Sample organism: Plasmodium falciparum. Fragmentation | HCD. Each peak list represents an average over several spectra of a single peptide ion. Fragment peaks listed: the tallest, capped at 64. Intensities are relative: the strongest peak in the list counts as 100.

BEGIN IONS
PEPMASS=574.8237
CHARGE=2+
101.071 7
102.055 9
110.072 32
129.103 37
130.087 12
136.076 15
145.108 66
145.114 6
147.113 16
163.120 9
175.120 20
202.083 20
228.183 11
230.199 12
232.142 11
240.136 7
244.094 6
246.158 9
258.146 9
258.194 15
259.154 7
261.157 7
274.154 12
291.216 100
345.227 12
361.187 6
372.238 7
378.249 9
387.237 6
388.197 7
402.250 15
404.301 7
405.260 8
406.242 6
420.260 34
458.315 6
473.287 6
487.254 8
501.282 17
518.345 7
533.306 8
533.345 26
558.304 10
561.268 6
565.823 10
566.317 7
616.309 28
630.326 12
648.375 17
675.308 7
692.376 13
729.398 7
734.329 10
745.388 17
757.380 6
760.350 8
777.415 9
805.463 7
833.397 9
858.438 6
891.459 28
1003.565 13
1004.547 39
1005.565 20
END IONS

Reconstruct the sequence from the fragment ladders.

For the precursor at m/z 574.8237 in charge state 2+, the neutral mass is 1147.633 Da.

Series: y; read from: C-terminus; start: water plus a proton (19.018):
y1 291.216: +272.198 = K(+144.10)
y2 420.260: +129.044 = E
y3 533.345: +113.085 = L/I
y4 648.375: +115.030 = D
y5 777.415: +129.040 = E
y6 891.459: +114.044 = N
Interval from the last y ion to the full peptide (MH+): 257.18 = L/I with the terminal +144.10

In the b series, reading runs from the N-terminus and begins at a proton (1.007):
b1 258.194: +257.187 = L/I with the terminal +144.10
b2 372.238: +114.044 = N
b3 501.282: +129.044 = E
b4 616.309: +115.027 = D
b5 729.398: +113.089 = L/I
b6 858.438: +129.040 = E
Mass difference, last b ion to MH+ minus H2O: 272.19 = K(+144.10)

The peptide comes out as (itraq4)-INEDIEK(itraq4), calculated mass 1147.633 Da. The steps do not tell L from I, so the letters chosen there are not shown by the ladders.

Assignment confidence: confident, 99%
Peaks accounted for:
immonium E: 102.055
tag ion: 145.108
a1+: 230.199
b1+: 258.194
y1+: 291.216
b2+: 372.238
y2-H2O+: 402.250
y2+: 420.260
a3+: 473.287
b3+: 501.282
y3+: 533.345
p-H2O++: 565.823
p-NH3++: 566.317
b4+: 616.309
y4+: 648.375
b5+: 729.398
y5+: 777.415
b6+: 858.438
y6+: 891.459